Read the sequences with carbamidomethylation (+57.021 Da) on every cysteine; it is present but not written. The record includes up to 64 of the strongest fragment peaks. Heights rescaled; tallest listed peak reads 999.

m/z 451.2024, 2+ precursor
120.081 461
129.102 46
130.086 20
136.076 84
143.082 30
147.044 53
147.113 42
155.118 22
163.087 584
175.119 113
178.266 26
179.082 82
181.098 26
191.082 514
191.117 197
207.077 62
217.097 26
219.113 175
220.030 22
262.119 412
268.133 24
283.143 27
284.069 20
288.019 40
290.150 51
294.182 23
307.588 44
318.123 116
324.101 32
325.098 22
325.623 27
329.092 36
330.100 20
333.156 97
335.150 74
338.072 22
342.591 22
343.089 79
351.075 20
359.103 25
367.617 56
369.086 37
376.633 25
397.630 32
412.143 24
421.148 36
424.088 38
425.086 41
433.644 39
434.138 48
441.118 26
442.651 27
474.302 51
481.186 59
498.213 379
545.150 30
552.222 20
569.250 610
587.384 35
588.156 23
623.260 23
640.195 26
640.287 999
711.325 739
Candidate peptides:
  [+43.0058]-FAAAYCR	0.90
Modifications: carbamylation on the N-terminus; Chemical formula: C39H56N12O11S; Theoretical neutral mass: 900.3912 Da; Precursor mass error: -1.1 ppm; Intensity explained: 74%
Annotation: imm. F at 120.081 | imm. Y at 136.076 | internal AA at 143.082 | a1 at 163.087 | y1 at 175.119 | b1 at 191.082 | b2 at 262.119 | y2-NH3 at 318.123 | internal YC at 324.101 | b3 at 333.156 | y2 at 335.150 | y3-NH3 at 481.186 | y3 at 498.213 | y4-NH3 at 552.222 | y4 at 569.250 | y5-NH3 at 623.260 | y5 at 640.287 | y6 at 711.325

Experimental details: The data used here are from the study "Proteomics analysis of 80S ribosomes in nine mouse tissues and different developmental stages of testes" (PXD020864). Sample organism: Mus musculus. Experimental condition: material: kidney; time: adult; extract: 80S ribosome (monosome) proteins. Proteins were digested with trypsin. These are HCD spectra acquired on Orbitrap Fusion Lumos.